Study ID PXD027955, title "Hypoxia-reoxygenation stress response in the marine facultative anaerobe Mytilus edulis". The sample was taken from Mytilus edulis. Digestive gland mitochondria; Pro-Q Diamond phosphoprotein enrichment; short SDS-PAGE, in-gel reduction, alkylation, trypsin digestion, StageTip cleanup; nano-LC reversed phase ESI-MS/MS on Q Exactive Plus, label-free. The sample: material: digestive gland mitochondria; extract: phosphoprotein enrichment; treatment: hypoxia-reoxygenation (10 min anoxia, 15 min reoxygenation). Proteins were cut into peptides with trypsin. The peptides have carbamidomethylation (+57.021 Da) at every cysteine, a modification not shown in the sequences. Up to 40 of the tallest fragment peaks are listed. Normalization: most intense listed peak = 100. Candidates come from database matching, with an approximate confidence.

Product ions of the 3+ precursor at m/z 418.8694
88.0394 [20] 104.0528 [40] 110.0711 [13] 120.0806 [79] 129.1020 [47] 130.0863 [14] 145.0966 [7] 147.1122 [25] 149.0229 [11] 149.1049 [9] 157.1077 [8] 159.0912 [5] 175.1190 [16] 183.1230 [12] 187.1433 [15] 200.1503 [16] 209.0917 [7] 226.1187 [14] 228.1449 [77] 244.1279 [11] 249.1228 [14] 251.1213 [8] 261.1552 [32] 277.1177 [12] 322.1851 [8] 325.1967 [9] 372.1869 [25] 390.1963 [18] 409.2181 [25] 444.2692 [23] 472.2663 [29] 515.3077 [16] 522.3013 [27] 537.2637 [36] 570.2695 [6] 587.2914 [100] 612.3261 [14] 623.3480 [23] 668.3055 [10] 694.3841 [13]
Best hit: RAPFDMFENK (confidence 0.99)
Elemental formula: C56H83N15O16S
Theoretical neutral mass: 1253.5863 Da
Error: +0.1 ppm
Share of listed intensity explained: 72%
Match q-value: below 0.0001
From protein: HSP90A (MEDL_57432, A0A8S3UNI6)
Location: 595-604
Taxon: Mytilus edulis
Residues the ladder does not order: R1-A2
Assigned peaks: imm(D) 88.0394, imm(M) 104.0528, imm(F) 120.0806, y(1)-H2O+ 129.1020, y(1)-NH3+ 130.0863, y(1)+ 147.1122, a(2)+ 200.1503, b(2)+ 228.1449, y(2)-NH3+ 244.1279, int(FE-CO) 249.1228, y(2)+ 261.1552, int(FE) 277.1177, b(3)+ 325.1967, y(3)-H2O+ 372.1869, y(3)+ 390.1963, a(4)+ 444.2692, b(4)+ 472.2663, y(4)+ 537.2637, b(5)-NH3+ 570.2695, b(5)+ 587.2914, y(5)+ 668.3055